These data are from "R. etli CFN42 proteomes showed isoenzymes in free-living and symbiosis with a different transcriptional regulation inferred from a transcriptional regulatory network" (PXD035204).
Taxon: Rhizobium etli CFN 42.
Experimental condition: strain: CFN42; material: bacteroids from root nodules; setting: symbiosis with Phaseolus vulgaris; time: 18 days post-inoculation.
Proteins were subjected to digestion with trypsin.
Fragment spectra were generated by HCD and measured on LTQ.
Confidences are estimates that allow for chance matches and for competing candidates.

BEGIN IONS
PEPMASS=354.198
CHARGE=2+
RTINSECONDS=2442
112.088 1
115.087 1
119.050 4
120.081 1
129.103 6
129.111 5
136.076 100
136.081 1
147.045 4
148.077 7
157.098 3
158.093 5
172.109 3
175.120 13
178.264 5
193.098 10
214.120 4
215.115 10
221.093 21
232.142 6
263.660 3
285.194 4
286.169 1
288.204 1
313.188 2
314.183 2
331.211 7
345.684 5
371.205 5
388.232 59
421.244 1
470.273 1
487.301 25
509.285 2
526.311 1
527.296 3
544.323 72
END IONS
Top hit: YGVGVGR
ID confidence: 99%
Next best: none
Intensity explained: 89%
Bond coverage: 6 of 6
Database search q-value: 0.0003
Order taken from the database: none
What each peak is:
| m/z | ion |
|---|---|
| 175.120 | y1+ |
| 232.142 | y2+ |
| 331.211 | y3+ |
| 388.232 | y4+ |
| 487.301 | y5+ |
| 544.323 | y6+ |
| 221.093 | b2+ |
| 158.093 | y1-NH3+ |
| 215.115 | y2-NH3+ |
| 314.183 | y3-NH3+ |
| 371.205 | y4-NH3+ |
| 470.273 | y5-NH3+ |
| 527.296 | y6-NH3+ |
| 193.098 | a2+ |
| 345.684 | parent-NH3++ |
| 129.103 | internal GV-CO |
| 157.098 | internal GV |
| 214.120 | internal GVG |
| 313.188 | internal GVGV |
| 112.088 | imm R-NH3 |
| 136.076 | imm Y |